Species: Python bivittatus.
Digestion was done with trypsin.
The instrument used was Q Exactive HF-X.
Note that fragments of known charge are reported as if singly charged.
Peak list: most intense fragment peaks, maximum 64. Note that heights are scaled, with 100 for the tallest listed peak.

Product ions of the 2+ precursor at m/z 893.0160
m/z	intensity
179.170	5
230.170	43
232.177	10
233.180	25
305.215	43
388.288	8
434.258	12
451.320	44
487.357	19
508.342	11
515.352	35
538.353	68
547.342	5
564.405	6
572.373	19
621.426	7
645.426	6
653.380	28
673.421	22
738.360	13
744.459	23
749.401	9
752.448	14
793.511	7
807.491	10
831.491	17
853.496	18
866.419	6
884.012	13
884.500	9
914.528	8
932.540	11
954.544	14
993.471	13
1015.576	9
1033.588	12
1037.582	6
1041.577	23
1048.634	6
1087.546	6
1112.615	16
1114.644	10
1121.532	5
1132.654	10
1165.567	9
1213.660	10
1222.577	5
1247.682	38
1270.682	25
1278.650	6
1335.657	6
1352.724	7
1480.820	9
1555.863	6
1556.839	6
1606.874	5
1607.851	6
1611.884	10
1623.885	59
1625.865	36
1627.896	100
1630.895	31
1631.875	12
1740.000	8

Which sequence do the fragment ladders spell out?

Precursor record: m/z 893.0160 | charge 2+ | neutral mass 1784.017 Da.

y ions in order from the C-terminus, measured from water plus a proton (19.018):
y1 451.320: +432.302 = K(+304.21)
y2 538.353: +87.033 = S
y3 653.380: +115.027 = D
y4 752.448: +99.068 = V
y5 853.496: +101.048 = T
y6 954.544: +101.048 = T
y7 1041.577: +87.033 = S
y8 1112.615: +71.038 = A
y9 1213.660: +101.045 = T
y10 1270.682: +57.022 = G
Interval from the last y ion to the full peptide (MH+): 514.34 = a mass that would fit L/I + P, after taking off the terminal +304.21

b ions, from the N-terminus, starting at a proton (1.007):
b2 515.352: +514.345 = a mass that would fit L/I + P, after taking off the terminal +304.21
b3 572.373: +57.021 = G
b4 673.421: +101.048 = T
b5 744.459: +71.038 = A
b6 831.491: +87.032 = S
b7 932.540: +101.049 = T
b8 1033.588: +101.048 = T
b9 1132.654: +99.066 = V
b10 1247.682: +115.028 = D
Last b ion to whole peptide (MH+, less water): 519.33 = a mass that would fit K(+304.21) + S

Putting the steps together: {514.345}GTASTTVDSK[TMTpro]. This is not a full sequence.

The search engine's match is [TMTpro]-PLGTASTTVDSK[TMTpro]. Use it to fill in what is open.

514.345 = [TMTpro]-PL (calculated 514.344)
Whole peptide: calculated 1784.018 Da, measured 1784.017.

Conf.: 99%
Identified fragments: 538.353 is y2, 451.320 is y1, 305.215 is whole tag, 1247.682 is b10, 515.352 is b2, 653.380 is y3, 1270.682 is y10, 1041.577 is y7, 744.459 is b5, 673.421 is b4, 487.357 is a2, 572.373 is b3, 853.496 is y5, 831.491 is b6, 1112.615 is y8, 954.544 is y6, 752.448 is y4, 884.012 is precursor-18^2+, 1033.588 is b8, 932.540 is b7, 1132.654 is b9, 1114.644 is b9-18, 1213.660 is y9, 1015.576 is b8-18, 884.500 is precursor-17^2+, 914.528 is b7-18, 645.426 is a4